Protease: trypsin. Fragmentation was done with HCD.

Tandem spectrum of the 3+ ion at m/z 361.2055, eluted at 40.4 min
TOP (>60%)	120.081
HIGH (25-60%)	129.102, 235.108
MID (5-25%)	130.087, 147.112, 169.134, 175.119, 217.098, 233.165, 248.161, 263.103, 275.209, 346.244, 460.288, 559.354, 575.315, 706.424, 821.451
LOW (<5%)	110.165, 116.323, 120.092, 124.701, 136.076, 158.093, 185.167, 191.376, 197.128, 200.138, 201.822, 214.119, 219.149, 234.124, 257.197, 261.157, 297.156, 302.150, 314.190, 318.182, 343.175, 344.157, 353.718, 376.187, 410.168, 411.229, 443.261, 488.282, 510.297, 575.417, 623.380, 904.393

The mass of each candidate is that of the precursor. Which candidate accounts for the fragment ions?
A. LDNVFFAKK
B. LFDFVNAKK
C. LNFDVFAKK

B. How many b and y ions does each candidate match? 3 for A, 11 for B and 3 for C.

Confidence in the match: 0.99
Assignments: 147.112 (y1), 275.209 (y2), 346.244 (y3), 460.288 (y4), 559.354 (y5), 706.424 (y6), 353.718 (y6²⁺), 821.451 (y7), 411.229 (y7²⁺), 261.157 (b2), 376.187 (b3), 129.102 (y1-H2O), 130.087 (y1-NH3), 257.197 (y2-H2O), 443.261 (y4-NH3), 233.165 (a2), 200.138 (internal-AK), 214.119 (internal-VN), 235.108 (internal-FD-CO), 263.103 (internal-FD), 410.168 (internal-FDF), 120.081 (immonium F)